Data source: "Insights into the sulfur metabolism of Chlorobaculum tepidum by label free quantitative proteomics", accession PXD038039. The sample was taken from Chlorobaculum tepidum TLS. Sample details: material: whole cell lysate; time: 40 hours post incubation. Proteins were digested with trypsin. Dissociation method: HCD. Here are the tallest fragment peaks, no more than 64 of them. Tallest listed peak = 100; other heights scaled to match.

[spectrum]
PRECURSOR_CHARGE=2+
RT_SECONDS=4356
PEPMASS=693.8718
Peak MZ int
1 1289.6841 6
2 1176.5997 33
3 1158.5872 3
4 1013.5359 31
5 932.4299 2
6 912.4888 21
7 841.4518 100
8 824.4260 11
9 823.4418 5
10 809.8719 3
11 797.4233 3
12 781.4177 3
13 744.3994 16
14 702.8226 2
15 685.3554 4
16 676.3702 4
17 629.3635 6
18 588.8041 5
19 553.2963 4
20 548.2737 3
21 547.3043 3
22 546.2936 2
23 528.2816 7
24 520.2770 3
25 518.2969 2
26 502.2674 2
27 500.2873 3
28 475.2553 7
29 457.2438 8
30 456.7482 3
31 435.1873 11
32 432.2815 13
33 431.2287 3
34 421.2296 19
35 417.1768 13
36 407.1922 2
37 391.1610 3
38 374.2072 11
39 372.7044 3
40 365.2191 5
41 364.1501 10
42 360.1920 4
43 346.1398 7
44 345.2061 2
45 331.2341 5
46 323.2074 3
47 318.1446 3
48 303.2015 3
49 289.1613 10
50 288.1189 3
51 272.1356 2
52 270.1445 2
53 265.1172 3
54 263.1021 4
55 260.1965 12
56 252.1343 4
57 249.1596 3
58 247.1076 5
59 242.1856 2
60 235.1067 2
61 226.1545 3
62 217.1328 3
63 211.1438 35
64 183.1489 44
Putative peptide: PLYTAPPKTENR [near certain, 99%]
Monoisotopic mass: 1385.7303 Da
Mass error: -0.9 ppm
Species: Chlorobaculum tepidum
Observed mass: 1385.729 Da
Specificity: one end was not made by the enzyme
Residues whose order the peaks leave open: P7-E10, N11-R12
Identified fragments: 183.1489: a2 | 211.1438: b2 | 226.1545: internal PK | 247.1076: internal YT-H2O | 252.1343: internal TAP-H2O | 265.1172: internal YT | 270.1445: internal TAP | 272.1356: y2-NH3 | 289.1613: y2 | 323.2074: internal PPK | 372.7044: y6++ | 374.2072: b3 | 421.2296: y7++ | 456.7482: y8++ | 457.2438: b4-H2O | 475.2553: b4 | 518.2969: a5 | 528.2816: b5-H2O | 546.2936: b5 | 553.2963: internal PPKTE | 588.8041: y10++ | 685.3554: precursor-NH3++ | 744.3994: y6 | 823.4418: y7-H2O | 824.4260: y7-NH3 | 841.4518: y7 | 912.4888: y8 | 1013.5359: y9 | 1158.5872: y10-H2O | 1176.5997: y10 | 1289.6841: y11